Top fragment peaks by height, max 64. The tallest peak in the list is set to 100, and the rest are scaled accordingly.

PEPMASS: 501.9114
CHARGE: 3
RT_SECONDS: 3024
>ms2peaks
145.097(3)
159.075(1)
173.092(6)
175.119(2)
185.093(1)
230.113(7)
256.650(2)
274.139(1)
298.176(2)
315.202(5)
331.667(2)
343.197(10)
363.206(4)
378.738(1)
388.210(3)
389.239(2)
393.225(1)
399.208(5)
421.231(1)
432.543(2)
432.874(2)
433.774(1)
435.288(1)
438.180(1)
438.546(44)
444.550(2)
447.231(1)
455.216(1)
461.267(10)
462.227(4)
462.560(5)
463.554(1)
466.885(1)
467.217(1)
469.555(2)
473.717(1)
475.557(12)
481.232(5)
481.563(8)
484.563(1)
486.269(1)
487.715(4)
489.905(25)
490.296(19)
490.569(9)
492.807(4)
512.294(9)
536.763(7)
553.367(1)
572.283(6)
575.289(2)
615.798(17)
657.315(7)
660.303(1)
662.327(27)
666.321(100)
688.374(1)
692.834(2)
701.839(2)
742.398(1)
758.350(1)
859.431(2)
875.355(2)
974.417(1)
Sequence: TATSASMENVISHR (prob. 99%)
Elemental formula: C60H102N20O23S
Theoretical neutral mass: 1502.7147 Da
Precursor error: -1.6 ppm
Bond coverage: 9 of 13
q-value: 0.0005
Measured neutral mass: 1502.712 Da
Residues the ladder does not order: S6-E8, N9-V10, S12-H13
Ions assigned:
* 145.097 = a2
* 159.075 = int(SA)
* 173.092 = b2
* 175.119 = y1
* 256.650 = y4²⁺
* 274.139 = b3
* 363.206 = y6²⁺
* 399.208 = y3
* 444.550 = y12³⁺
* 512.294 = y4
* 536.763 = y9²⁺
* 572.283 = y10²⁺
* 615.798 = y11²⁺
* 657.315 = y12-H2O²⁺
* 666.321 = y12²⁺
* 692.834 = y13-H2O²⁺
* 701.839 = y13²⁺
* 875.355 = b9-H2O
* 974.417 = b10-H2O

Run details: The study develops a proteomic stable isotope probing method that identifies and quantifies 15N incorporation into thousands of proteins from microbial community samples. It was validated with acid mine drainage biofilm standards of known 15N enrichment and then used to follow 15N flow from established into regrowing biofilms over time. These runs are repeat injections of one dynamic SIP sample at the first time point. The proteins underwent trypsin digestion. Instrument: LTQ Orbitrap Velos; fragmentation: CID.